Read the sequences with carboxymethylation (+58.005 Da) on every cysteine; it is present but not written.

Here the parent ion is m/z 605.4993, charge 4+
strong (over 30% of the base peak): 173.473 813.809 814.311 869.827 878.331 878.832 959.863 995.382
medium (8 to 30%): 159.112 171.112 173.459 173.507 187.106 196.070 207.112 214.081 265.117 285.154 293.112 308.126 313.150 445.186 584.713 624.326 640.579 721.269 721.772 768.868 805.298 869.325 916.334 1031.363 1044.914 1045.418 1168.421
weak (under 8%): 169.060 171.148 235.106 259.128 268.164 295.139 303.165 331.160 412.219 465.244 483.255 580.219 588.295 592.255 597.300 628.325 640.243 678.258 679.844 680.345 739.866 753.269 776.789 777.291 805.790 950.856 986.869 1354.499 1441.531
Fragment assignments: 814.311 y12++ iso1, 813.809 y12++, 878.832 y13++ iso1, 878.331 y13++, 959.863 y14++, 995.382 y15++, 869.827 y13-H2O++ iso1, 207.112 internal-AY-CO, 159.112 internal-SV-CO, 869.325 y13-H2O++, 1168.421 y8, 1031.363 y7, 721.772 y10++ iso1, 721.269 y10++, 313.150 b4-H2O, 214.081 b3-H2O, 1045.418 y16++ iso1, 308.126 y2, 265.117 internal-YE-CO, 584.713 y8++, 916.334 y6, 293.112 internal-YE, 445.186 y3, 1044.914 y16++, 805.298 y12-NH3++, 171.112 internal-VA, 187.106 internal-SV, 640.579 y14+++ iso1, 777.291 y11-NH3++ iso1, 483.255 b6-H2O, 235.106 internal-AY, 753.269 y5, 331.160 b4, 1441.531 y10, 1354.499 y9, 776.789 y11-NH3++, 950.856 y14-H2O++, 986.869 y15-NH3++, 640.243 y14+++, 412.219 b5-H2O, 592.255 y4, 303.165 a4
Peptide candidates:
1. GSSVVAYEGQSWHDYCFHCK, confident
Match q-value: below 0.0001; Neutral mass: 2417.968 Da

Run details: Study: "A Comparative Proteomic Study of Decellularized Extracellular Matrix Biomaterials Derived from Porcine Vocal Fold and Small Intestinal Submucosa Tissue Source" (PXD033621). The analysed material came from Sus scrofa. Conditions of this sample: material: vocal fold; treatment: decellularized. Proteins were cut into peptides with trypsin. Spectra were acquired on Orbitrap Fusion.